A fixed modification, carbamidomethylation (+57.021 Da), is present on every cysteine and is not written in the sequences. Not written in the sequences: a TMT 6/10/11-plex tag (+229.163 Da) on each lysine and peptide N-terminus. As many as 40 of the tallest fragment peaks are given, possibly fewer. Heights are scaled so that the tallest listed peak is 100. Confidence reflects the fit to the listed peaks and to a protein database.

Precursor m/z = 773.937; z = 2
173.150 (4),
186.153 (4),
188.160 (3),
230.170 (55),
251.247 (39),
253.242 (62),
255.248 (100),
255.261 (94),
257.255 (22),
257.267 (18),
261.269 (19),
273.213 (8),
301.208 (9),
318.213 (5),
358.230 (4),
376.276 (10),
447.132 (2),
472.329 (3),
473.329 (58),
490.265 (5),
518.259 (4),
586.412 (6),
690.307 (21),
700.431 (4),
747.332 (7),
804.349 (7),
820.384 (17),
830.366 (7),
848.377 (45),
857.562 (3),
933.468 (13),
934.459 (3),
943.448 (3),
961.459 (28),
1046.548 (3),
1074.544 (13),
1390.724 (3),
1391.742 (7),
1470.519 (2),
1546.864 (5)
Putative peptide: AGCGDGTIIPK [confident, 99%]
Calculated mass: 1545.8591 Da
Explained intensity: 45%
Backbone bonds with an ion: 9 of 10
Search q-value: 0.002
Observed mass: 1545.859 Da
Cleavage: one end was not made by the enzyme
Order not fixed by the main ion series: G4-D5
Explained peaks: 376.28: y1 +K; 473.33: y2 +P; 586.41: y3 +I; 857.56: y6 +GTI; 301.21: b1 +A; 358.23: b2 +G; 518.26: b3 +C; 690.31: b5 +GD; 747.33: b6 +G; 848.38: b7 +T; 961.46: b8 +I; 1074.54: b9 +I; 830.37: b7-H2O; 943.45: b8-H2O; 273.21: a1; 490.27: a3; 820.38: a7; 933.47: a8; 1046.55: a9; 1546.86: prec; 230.17: cleaved tag

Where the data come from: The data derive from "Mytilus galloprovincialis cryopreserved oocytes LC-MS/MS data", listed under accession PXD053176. Sample: Mytilus galloprovincialis. Recorded for this sample: material: oocytes; multiplexed conditions: seawater control, DMSO 1.5 M, ethylene glycol 1.5 M, each cryoprotectant with flash freezing or monitored slow freezing; fraction: 4. The digestion used trypsin. Source instrument: LTQ Orbitrap Elite.